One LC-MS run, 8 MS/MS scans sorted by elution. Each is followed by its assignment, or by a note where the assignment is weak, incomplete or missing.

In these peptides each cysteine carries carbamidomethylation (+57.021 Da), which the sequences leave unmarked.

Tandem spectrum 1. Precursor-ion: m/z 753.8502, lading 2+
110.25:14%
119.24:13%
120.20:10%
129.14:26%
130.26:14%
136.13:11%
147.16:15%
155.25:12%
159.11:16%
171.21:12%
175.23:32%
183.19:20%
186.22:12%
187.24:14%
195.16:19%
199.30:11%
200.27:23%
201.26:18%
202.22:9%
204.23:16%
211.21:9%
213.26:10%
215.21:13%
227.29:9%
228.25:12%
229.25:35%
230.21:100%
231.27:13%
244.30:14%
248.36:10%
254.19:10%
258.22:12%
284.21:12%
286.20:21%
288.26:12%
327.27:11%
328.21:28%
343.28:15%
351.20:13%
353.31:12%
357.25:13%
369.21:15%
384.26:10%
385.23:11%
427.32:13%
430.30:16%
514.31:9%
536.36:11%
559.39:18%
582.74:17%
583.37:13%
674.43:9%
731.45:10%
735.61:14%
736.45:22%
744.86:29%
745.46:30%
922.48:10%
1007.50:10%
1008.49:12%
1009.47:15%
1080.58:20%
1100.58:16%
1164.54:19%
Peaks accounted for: 129.14: y1-H2O, 147.16: y1, 186.22: y2-H2O, 204.23: y2, 230.21: b2, 343.28: b3, 536.36: y5, 744.86: parent-H2O²⁺, 1164.54: y11
Call: TQLPGMVEDAM[+15.9949]NGK - 0.75 / TQLPGM[+15.9949]VEDAMNGK - 0.15
Same sequence; the site is what is uncertain.

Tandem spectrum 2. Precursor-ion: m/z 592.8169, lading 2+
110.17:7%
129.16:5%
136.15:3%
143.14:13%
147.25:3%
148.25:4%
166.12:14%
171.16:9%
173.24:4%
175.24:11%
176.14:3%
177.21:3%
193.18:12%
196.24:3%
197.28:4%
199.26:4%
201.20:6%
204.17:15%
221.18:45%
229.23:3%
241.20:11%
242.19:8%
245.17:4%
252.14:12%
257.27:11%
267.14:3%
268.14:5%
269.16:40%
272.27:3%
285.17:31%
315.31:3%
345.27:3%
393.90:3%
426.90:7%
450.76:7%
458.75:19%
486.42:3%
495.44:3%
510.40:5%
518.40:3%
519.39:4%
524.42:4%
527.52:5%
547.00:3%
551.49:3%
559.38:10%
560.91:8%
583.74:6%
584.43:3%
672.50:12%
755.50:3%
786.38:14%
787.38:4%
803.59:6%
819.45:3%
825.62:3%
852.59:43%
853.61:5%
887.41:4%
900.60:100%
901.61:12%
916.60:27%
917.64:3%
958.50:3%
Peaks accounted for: 110.17: H immonium, 175.24: y1, 257.27: y2-NH3 or a2, 267.14: b2-H2O, 285.17: b2, 345.27: y3, 519.39: y9²⁺, 559.38: y5, 672.50: y6, 803.59: y7, 900.60: y8, 901.61: y8 isotope
Call: M[+15.9949]HPMLTIAVR - 0.99

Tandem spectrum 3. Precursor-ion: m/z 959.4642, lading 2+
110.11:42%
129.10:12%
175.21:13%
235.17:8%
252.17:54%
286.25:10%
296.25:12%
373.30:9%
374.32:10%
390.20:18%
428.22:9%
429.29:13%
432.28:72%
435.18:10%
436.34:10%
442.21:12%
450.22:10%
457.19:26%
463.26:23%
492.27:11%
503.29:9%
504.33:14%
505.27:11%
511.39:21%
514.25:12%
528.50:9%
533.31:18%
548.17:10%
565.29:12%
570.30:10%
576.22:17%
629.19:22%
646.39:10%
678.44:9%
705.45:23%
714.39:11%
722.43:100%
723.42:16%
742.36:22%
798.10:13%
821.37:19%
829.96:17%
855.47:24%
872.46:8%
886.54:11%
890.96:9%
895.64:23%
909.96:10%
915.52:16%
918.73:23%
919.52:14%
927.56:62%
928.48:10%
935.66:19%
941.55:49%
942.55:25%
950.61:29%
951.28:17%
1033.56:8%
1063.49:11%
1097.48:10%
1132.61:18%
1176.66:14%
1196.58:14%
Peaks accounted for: 129.10: y1-H2O, 235.17: b2-NH3, 252.17: b2, 374.32: y3, 511.39: y4, 514.25: b4, 629.19: b5, 705.45: y6-NH3, 714.39: a6, 722.43: y6, 723.42: y6 isotope, 742.36: b6, 855.47: b7, 890.96: y15²⁺, 935.66: y8, 950.61: parent-H2O²⁺, 1063.49: y9, 1097.48: b9, 1176.66: y10, 1196.58: b10
Call: HNM[+15.9949]DDILQNVPNHNIK - 0.99

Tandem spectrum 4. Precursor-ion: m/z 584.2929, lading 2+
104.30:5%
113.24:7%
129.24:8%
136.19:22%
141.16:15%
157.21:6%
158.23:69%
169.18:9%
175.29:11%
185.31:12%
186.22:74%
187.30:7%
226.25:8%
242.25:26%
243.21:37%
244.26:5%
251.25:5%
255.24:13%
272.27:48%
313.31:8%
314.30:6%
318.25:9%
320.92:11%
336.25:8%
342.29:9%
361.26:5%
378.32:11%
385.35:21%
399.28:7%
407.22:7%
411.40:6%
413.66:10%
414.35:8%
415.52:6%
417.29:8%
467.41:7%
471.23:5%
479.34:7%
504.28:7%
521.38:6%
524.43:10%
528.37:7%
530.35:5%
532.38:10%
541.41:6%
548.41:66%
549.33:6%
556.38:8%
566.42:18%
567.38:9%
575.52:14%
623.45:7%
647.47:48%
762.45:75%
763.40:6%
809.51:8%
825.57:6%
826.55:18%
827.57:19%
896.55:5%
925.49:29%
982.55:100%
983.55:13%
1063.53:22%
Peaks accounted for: 136.19: Y immonium, 157.21: y1-H2O, 158.23: a2, 169.18: b2-NH3, 175.29: y1, 186.22: b2, 226.25: b3-NH3, 243.21: b3, 255.24: y2-NH3, 272.27: y2, 378.32: a4, 385.35: y3, 504.28: b5-NH3, 521.38: b5, 530.35: y4-H2O, 548.41: y4, 549.33: y4 isotope, 575.52: parent-H2O²⁺, 647.47: y5, 762.45: y6, 763.40: y6 isotope, 896.55: b8, 925.49: y7, 982.55: y8, 983.55: y8 isotope
Call: NAGYDVYIPR - 0.99

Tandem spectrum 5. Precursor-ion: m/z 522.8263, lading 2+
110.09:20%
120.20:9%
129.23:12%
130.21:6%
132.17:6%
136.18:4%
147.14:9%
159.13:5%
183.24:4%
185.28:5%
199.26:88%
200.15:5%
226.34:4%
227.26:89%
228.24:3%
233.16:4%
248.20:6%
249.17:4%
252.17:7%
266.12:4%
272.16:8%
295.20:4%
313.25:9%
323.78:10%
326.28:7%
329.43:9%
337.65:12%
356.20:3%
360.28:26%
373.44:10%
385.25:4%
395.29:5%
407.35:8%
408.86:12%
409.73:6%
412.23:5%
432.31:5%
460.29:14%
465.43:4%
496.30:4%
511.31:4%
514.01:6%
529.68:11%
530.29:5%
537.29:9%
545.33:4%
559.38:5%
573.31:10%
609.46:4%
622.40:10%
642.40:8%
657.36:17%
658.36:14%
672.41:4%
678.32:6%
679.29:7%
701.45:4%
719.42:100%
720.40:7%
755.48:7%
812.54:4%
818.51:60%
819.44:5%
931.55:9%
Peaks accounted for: 120.20: F immonium, 129.23: y1-H2O, 147.14: y1, 199.26: a2, 227.26: b2, 326.28: b3, 360.28: y6²⁺, 395.29: a4, 407.35: y3, 622.40: y5, 701.45: y6-H2O, 719.42: y6, 720.40: y6 isotope, 818.51: y7, 819.44: y7 isotope, 931.55: y8
Call: IIVPSQFLK - 0.99

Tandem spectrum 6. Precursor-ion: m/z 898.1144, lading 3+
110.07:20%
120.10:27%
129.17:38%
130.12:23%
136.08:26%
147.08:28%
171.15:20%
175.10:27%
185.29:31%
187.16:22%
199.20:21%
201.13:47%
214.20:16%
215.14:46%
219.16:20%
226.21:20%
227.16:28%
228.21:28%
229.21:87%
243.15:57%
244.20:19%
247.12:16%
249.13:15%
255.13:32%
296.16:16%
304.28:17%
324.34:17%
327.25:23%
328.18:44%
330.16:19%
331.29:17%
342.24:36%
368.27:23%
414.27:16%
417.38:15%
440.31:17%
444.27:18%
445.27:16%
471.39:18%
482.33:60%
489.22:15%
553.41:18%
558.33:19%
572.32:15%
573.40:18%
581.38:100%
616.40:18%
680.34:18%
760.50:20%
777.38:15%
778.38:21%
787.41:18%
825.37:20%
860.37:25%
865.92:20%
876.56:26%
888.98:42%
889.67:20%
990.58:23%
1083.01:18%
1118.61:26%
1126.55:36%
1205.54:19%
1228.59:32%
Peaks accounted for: 110.07: H immonium, 120.10: F immonium, 136.08: Y immonium, 175.10: y1, 201.13: a2, 228.21: y2-H2O, 229.21: b2, 328.18: b3, 860.37: y14²⁺, 1083.01: y19²⁺, 1126.55: y20²⁺, 1228.59: y10
Call: VEVLSSGADDYVTKPFHIEEVMAR - 0.90

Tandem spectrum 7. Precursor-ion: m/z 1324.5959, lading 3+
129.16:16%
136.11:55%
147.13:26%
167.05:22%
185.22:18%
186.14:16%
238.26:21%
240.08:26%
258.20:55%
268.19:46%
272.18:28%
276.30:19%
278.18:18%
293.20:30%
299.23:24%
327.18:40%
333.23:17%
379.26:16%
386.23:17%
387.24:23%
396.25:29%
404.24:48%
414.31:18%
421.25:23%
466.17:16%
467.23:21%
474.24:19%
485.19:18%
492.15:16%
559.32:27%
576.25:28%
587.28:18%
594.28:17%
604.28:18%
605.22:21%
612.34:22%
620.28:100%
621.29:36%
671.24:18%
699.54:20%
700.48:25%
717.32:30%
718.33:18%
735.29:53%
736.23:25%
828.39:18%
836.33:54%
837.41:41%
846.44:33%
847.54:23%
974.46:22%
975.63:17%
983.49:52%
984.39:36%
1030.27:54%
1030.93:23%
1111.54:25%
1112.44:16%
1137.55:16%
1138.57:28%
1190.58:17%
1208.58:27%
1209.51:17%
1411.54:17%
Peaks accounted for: 129.16: y1-H2O, 136.11: Y immonium, 147.13: y1, 258.20: y2-H2O, 272.18: b3, 276.30: y2, 386.23: y3-H2O, 387.24: y3-NH3, 404.24: y3, 587.28: b6-NH3, 604.28: b6, 620.28: y5, 621.29: y5 isotope, 717.32: b7 or y6-H2O, 735.29: y6, 736.23: y6 isotope, 828.39: b8-H2O, 836.33: y7, 846.44: b8, 847.54: b8 isotope, 974.46: b9, 975.63: b9 isotope, 983.49: y8, 984.39: y8 isotope, 1030.27: y19²⁺, 1111.54: y9, 1112.44: y9 isotope, 1137.55: b10, 1190.58: b11-H2O or b23-H2O²⁺, 1208.58: b11, 1411.54: y12
Call: TGLFGQLEQYAYEQPSTPTGASAYNADQFTDSEQEK - 0.90

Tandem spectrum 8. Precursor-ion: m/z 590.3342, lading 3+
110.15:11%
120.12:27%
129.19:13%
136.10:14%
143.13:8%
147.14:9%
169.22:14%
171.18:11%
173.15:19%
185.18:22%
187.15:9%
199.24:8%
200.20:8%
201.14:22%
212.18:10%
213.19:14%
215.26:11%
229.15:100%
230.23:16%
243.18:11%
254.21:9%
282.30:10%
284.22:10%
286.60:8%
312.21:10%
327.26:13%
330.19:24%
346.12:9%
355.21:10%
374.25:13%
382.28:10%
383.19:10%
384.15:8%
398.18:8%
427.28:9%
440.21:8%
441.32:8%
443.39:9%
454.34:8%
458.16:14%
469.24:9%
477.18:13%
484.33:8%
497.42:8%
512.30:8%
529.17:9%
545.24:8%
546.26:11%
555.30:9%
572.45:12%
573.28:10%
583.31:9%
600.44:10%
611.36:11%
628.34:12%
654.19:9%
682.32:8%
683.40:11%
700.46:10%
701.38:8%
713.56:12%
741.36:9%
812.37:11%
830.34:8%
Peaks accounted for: 185.18: a2, 213.19: b2, 229.15: y2, 312.21: y3-H2O, 327.26: b3, 330.19: y3, 440.21: b4-H2O, 441.32: b4-NH3, 458.16: b4, 611.36: b6-NH3, 628.34: b6, 741.36: b7 or y7-H2O, 812.37: b8
Call: IVNMVALAVVEAQTTPL - 0.99

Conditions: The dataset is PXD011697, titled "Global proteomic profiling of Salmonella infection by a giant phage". Biological source: Salmonella phage SPN3US. Sample conditions: material: cells; medium: M9CA medium with glucose. The digestion used trypsin. Source instrument: Orbitrap Fusion Lumos. MS2 resolution: low (0.5 m/z tolerance).